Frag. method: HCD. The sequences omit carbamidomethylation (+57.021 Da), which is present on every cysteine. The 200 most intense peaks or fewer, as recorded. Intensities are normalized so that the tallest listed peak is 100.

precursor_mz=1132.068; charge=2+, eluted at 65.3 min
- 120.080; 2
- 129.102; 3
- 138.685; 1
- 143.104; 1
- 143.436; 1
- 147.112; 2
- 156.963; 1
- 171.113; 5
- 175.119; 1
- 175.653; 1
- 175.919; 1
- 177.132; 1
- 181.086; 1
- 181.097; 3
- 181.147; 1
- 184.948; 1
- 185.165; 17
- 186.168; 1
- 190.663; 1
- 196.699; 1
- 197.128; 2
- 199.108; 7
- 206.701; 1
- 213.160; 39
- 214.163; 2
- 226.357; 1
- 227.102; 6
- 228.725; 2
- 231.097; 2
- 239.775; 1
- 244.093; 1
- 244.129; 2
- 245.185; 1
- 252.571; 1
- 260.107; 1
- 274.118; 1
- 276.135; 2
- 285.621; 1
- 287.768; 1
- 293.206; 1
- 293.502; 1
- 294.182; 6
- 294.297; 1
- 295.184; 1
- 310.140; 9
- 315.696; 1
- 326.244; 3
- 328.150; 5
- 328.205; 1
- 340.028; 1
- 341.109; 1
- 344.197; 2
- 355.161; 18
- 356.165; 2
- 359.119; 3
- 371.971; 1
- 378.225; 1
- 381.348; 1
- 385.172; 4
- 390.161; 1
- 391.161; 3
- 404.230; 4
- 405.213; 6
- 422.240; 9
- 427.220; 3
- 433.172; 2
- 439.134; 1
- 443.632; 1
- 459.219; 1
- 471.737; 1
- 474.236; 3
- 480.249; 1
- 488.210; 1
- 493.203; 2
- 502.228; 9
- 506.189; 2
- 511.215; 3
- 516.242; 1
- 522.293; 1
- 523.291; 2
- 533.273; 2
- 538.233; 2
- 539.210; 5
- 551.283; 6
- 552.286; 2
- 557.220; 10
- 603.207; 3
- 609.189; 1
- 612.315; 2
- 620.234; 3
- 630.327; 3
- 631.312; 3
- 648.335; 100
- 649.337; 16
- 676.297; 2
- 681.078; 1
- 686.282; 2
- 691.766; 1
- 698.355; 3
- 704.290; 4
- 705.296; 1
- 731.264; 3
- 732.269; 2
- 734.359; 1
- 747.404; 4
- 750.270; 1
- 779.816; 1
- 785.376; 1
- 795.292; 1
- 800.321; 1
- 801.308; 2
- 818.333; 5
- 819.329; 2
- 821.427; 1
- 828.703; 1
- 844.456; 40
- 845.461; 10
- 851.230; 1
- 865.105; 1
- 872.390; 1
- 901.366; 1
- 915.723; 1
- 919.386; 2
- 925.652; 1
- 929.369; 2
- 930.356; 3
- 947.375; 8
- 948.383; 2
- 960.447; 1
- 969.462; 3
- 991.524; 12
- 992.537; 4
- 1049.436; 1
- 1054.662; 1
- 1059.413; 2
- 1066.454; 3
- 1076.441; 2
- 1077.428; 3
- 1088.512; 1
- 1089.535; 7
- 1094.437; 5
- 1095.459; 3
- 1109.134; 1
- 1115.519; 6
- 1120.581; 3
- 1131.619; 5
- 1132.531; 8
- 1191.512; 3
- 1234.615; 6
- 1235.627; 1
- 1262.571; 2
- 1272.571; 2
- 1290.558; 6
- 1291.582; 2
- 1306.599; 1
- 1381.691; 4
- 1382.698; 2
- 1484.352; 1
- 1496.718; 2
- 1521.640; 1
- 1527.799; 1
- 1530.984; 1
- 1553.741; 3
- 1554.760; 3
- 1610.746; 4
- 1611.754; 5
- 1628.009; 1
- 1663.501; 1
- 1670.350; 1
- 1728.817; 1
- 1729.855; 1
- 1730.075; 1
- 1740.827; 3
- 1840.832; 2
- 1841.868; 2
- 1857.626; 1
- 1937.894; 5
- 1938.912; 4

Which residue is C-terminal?
Lysine, symbol K.

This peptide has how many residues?
20 residues long.

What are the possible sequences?
VLIPTEGGDFNEFPVPEQFK
Certainty: 0.99

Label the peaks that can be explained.
| m/z | ion |
|---|---|
| 648.34 | y5 |
| 844.46 | y7 |
| 213.16 | b2 |
| 355.16 | PEQ internal |
| 185.17 | a2 |
| 649.34 | y5 isotope |
| 991.52 | y8 |
| 557.22 | PTEGGD internal |
| 845.46 | y7 isotope |
| 422.24 | y3 |
| 502.23 | PEQF internal |
| 310.14 | PTE-H2O internal |
| 199.11 | PT internal |
| 405.21 | y3-NH3 |
| 227.10 | PE internal |
| 294.18 | y2 |
| 551.28 | y4 |
| 1234.62 | y10 |
| 171.11 | PT-CO internal |
| 328.15 | PTE internal |
| 1937.89 | y17 |
| 1611.75 | y14 isotope |
| 1938.91 | y17 isotope |
| 747.40 | y6 |
| 1610.75 | y14 |
| 385.17 | PTEG internal |
| 404.23 | y3-H2O |
| 1381.69 | y11 |
| 1120.58 | y9 |
| 631.31 | y5-NH3 |
| 181.10 | PT-H2O internal |
| 969.46 | y17^2 |
| 391.16 | FNE internal |
| 326.24 | b3 |
| 1553.74 | y13 |
| 129.10 | y1-H2O |
| 698.36 | PVPEQF internal |
| 630.33 | y5-H2O |
| 359.12 | EGGD internal |
| 120.08 | imm(F) |
| 344.20 | FPV internal |
| 231.10 | TE internal |
| 533.27 | y4-H2O |
| 1382.70 | y11 isotope |
| 506.19 | DFNE internal |
| 214.16 | b2 isotope |
| 147.11 | y1 |
| 538.23 | FNEF internal |
| 1496.72 | y12 |
| 276.14 | QF internal |
| 1840.83 | y16 |
| 356.17 | PEQ internal isotope |
| 197.13 | PV internal |
| 552.29 | y4 isotope |
| 1235.63 | y10 isotope |
| 960.45 | y17-H2O^2 |
| 295.18 | y2 isotope |
| 186.17 | a2 isotope |
| 244.09 | NE internal |

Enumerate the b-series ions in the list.
b2 and b3.

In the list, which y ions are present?
y1, y2, y3, y4, y5, y6, y7, y8, y9, y10, y11, y12, y13, y14, y16 and y17.

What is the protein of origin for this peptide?
Adenylyl cyclase-associated protein 1 (CAP1, Q01518), residues 439 to 458.